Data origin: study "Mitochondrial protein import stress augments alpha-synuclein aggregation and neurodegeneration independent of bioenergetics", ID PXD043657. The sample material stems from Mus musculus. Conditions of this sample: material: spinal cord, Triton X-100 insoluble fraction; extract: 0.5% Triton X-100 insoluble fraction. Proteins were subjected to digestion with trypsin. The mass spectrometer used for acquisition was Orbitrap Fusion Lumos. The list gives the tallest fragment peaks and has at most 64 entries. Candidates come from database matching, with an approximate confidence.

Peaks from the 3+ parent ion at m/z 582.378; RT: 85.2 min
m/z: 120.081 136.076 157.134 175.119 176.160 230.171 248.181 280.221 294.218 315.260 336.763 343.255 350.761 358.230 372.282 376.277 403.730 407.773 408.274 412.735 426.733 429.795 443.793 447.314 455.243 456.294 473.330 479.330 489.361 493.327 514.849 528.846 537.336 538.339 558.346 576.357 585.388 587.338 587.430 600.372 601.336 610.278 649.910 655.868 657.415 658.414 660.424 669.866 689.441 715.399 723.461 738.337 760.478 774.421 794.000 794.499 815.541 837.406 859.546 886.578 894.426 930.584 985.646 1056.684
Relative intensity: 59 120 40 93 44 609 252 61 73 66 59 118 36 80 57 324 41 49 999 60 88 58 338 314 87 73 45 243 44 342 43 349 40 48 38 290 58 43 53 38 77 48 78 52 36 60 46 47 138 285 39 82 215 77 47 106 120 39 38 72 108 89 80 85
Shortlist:
* [TMT6plex]-K[TMT6plex]LDAVAIEAK[TMT6plex] 0.99
PTMs: a TMT 6/10/11-plex tag on the N-terminus, a TMT 6/10/11-plex tag on K1 and a TMT 6/10/11-plex tag on K10
Chemical formula: C71[13C]12H144N15[15N]3O21
Theoretical neutral mass: 1744.1067 Da
Share of listed intensity explained: 60%
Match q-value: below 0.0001
Protein's organism: Mus musculus
Measured neutral mass: 1744.112 Da
Order not fixed by the main ion series: none
Fragment assignments:
ion	m/z
whole tag	230.171
b1²⁺	294.218
b2²⁺	350.761
y1	376.277
b3²⁺	408.274
b4²⁺	443.793
y2	447.314
b5²⁺	493.327
b6²⁺	528.846
y3-H2O	558.346
y3	576.357
b7²⁺	585.388
b1	587.430
b8²⁺	649.910
y4	689.441
y5	760.478
b3	815.541
y6	859.546
b4	886.578
y7	930.584
b5	985.646
b6	1056.684